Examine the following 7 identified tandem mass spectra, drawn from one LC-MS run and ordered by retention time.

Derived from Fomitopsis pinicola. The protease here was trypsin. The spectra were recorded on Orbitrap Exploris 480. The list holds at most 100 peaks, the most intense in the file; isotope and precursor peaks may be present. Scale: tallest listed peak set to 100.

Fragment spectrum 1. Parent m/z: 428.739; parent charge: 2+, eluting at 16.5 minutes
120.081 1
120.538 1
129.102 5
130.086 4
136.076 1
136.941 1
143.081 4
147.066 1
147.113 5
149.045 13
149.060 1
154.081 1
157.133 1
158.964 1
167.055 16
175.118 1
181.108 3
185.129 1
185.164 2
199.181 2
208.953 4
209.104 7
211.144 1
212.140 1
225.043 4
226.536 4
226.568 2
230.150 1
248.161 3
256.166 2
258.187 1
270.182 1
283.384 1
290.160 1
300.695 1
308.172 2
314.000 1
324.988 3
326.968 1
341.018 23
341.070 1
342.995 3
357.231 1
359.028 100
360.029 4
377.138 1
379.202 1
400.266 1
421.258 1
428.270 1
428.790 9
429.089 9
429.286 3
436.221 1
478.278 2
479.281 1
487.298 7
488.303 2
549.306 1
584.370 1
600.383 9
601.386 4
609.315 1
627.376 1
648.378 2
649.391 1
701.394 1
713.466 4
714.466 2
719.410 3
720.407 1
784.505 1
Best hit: HAVLGMTK
Probability: 90%
Peak identities:
y1-H2O 129.102
y1-NH3 130.086
y1 147.113
a2 181.108
b2 209.104
y2-H2O 230.150
y2 248.161
b3-H2O 290.160
b3 308.172
y3 379.202
b4 421.258
y4 436.221
b5 478.278
b5 isotope 479.281
y5 549.306
b6 609.315
y6 648.378
y7-H2O 701.394
y7 719.410
y7 isotope 720.407

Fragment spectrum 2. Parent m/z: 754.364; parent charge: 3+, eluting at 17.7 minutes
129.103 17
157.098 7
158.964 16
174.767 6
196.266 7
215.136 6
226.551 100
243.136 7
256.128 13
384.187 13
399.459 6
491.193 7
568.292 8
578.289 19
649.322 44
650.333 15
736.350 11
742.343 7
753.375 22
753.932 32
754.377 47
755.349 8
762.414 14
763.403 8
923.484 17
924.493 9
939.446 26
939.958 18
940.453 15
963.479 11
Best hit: SPAQPDRGEATTSSNIATSQSR
Probability: 90%
Peak identities:
a2 157.098
b3 256.128
b4 384.187
y5 578.289
y6 649.322
y7 762.414
y18(2+) 939.446
y9 963.479

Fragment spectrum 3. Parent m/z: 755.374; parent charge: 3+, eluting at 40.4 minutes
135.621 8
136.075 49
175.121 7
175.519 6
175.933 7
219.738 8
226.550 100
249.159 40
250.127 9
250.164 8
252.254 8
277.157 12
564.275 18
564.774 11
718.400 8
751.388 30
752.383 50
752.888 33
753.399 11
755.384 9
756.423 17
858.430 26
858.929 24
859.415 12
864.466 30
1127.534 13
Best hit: YLSANPDPTNNNVIGYNNKR
Probability: 90%
Peak identities:
immonium Y 136.075
y1 175.121
a2 249.159
a2 isotope 250.164
b2 277.157
y6 751.388
y13(2+) 752.383
y13(2+) isotope 752.888
y15(2+) 858.430
y15(2+) isotope 858.929
y7 864.466

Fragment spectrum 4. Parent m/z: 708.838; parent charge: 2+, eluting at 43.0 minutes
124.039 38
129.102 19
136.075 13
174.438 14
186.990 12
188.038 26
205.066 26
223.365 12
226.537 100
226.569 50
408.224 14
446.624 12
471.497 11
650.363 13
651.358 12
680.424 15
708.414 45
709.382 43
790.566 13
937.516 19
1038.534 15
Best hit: GM(ox)SSTTSVEINFK
Probability: 90%
Peak identities:
y1-H2O 129.102
b2 205.066
y3 408.224
y5 650.363
y8 937.516
y9 1038.534

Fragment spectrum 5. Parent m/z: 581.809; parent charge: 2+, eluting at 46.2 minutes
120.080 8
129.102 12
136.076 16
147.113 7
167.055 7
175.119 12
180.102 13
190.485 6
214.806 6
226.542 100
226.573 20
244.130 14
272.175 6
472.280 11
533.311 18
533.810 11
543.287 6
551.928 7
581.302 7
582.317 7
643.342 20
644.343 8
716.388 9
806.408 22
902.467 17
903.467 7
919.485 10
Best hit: SGVLYGGGPLDK
Probability: 90%
Peak identities:
y1-H2O 129.102
immonium Y 136.076
y1 147.113
b3 244.130
y4 472.280
y7 643.342
y7 isotope 644.343
y8 806.408
y9-NH3 902.467
y9-NH3 isotope 903.467
y9 919.485

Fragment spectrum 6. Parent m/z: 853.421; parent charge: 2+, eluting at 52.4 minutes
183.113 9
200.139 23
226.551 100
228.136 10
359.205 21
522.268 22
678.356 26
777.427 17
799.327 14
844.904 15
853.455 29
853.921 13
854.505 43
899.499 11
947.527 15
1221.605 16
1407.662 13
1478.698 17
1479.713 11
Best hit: QVADAC(cam)NGLVGVYPSR
Probability: 99%
Peak identities:
a2 200.139
b2 228.136
y3 359.205
y4 522.268
y6 678.356
y7 777.427
prec-NH3(2+) 844.904
y9 947.527
y11 1221.605
y13 1407.662
y14 1478.698
y14 isotope 1479.713

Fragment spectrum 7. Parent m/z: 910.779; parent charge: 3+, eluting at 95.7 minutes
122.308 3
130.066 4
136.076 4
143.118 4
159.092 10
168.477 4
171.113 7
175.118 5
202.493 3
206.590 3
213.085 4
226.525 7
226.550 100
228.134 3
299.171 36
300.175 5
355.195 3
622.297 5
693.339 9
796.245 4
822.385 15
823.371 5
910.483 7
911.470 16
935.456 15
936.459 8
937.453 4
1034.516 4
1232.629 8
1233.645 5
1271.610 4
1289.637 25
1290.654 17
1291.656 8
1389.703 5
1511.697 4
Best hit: GIQVPDYPDGNWVGPTVIEATTNMR
Probability: 90%
Peak identities:
immonium Y 136.076
a2 143.118
immonium W 159.092
b2 171.113
y1 175.118
internal-PD 213.085
internal-QV 228.134
b3 299.171
b3 isotope 300.175
internal-VGPT 355.195
y5 622.297
y6 693.339
y7 822.385
y8 935.456
y8 isotope 936.459
y9 1034.516
y11 1232.629
y23-H2O(2+) 1271.610
y12 1289.637